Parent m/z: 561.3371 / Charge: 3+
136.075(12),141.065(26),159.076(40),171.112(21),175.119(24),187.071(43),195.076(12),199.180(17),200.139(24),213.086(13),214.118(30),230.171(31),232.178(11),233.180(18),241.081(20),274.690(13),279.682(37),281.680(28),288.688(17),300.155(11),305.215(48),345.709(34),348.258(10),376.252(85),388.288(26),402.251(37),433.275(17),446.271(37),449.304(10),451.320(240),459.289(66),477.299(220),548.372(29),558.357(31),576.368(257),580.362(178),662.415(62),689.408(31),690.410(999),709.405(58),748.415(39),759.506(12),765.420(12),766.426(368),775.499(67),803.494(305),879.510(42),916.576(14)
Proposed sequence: [TMTpro]-ATVNLLGEEK[TMTpro] (confidence 99%)
Molecular formula: C62[13C]14H130N14[15N]4O23; Explained intensity: 87%; Backbone bonds with an ion: 9 of 9; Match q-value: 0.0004; Protein match: Receptor expression-enhancing protein 5 (REEP5, Q00765); Location: 177-186; Measured neutral mass: 1680.989 Da
Identified fragments:
y1 +K[TMTpro] 451.320
y2 +E 580.362
y3 +E 709.405
y4 +G 766.426
y5 +L 879.510
b1 +[TMTpro]-A 376.252
b2 +T 477.299
b3 +V 576.368
b4 +N 690.410
b5 +L 803.494
b6 +L 916.576
y2-H2O^2+ 281.680
y4-H2O 748.415
b2-H2O 459.289
b3-H2O 558.357
a1 348.258
a2 449.304
a3 548.372
a4 662.415
a5 775.499
GE-CO internal 159.076
LG internal 171.112
GE internal 187.071
VN internal 214.118
LGE internal 300.155
tag ion 305.215

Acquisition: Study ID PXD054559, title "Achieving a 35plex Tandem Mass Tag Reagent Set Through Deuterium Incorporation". The analysed material came from Homo sapiens. Digestion protease: trypsin. Precursor fragmentation: HCD.